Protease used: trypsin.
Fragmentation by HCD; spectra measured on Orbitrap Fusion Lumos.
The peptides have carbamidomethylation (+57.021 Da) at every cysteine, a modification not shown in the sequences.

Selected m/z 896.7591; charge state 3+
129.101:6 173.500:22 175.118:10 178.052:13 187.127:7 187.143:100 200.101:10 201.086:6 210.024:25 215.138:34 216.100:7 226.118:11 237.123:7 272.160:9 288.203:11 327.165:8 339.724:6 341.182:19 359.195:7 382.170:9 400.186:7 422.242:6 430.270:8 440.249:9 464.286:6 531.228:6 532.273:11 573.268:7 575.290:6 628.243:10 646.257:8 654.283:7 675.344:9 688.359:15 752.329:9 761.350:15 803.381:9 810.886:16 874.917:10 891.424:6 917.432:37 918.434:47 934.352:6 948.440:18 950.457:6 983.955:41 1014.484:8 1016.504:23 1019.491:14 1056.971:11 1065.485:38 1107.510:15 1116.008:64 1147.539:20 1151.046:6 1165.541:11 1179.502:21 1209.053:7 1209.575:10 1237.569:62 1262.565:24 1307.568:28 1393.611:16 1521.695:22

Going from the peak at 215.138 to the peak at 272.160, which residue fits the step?
Taking the difference yields 57.022, in agreement with glycine (G), residue mass 57.021.

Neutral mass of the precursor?
Result 2687.255 Da; calc: (m/z − 1.00728) × 3.

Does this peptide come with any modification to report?
None.

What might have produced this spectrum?
TLGSVTYMSQVTIQCAGSEEKNER (very strong)

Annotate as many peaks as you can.
| m/z | ion |
|---|---|
| 175.118 | y_1 |
| 675.344 | y_5 |
| 891.424 | y_7 |
| 948.440 | y_8 |
| 1179.502 | y_10 |
| 1307.568 | y_11 |
| 654.283 | y_11++ |
| 1521.695 | y_13 |
| 761.350 | y_13++ |
| 810.886 | y_14++ |
| 874.917 | y_15++ |
| 918.434 | y_16++ |
| 983.955 | y_17++ |
| 1065.485 | y_18++ |
| 1116.008 | y_19++ |
| 1165.541 | y_20++ |
| 1209.053 | y_21++ |
| 1237.569 | y_22++ |
| 215.138 | b_2 |
| 272.160 | b_3 |
| 359.195 | b_4 |
| 1056.971 | y_18-NH3++ |
| 341.182 | b_4-H2O |
| 440.249 | b_5-H2O |
| 187.143 | a_2 |
| 216.100 | int SQ |

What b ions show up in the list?
b2, b3 and b4.

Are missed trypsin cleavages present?
Missed after K21; count 1.